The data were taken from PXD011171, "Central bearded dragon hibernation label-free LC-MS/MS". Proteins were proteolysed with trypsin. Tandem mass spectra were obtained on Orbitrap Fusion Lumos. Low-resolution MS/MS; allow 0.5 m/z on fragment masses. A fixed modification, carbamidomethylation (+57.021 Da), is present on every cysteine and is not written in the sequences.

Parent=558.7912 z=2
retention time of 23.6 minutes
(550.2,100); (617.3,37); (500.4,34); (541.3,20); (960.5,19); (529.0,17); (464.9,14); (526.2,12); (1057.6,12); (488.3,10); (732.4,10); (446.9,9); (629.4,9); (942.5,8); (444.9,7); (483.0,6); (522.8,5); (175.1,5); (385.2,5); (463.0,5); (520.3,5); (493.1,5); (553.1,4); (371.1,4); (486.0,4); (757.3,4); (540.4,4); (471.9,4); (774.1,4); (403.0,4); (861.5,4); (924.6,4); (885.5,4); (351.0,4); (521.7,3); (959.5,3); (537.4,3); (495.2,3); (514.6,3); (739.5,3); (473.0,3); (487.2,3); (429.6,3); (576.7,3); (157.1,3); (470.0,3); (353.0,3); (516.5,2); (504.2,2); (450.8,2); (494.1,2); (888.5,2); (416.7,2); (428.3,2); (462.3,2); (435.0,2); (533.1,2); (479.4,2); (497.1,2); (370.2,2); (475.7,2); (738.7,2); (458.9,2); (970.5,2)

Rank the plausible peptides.
RVEDEQKGR (confidence 0.99)

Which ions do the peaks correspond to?
mz,ion
157.1,y1-H2O
175.1,y1
385.2,b3
488.3,y4
500.4,b4
550.2,p-H2O++
617.3,y5
629.4,b5
732.4,y6
739.5,b6-H2O
861.5,y7
885.5,b7
924.6,b8-H2O
942.5,b8
960.5,y8

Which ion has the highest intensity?
The peak at m/z 550.2 comes from p-H2O++, that is, the whole peptide after loss of water.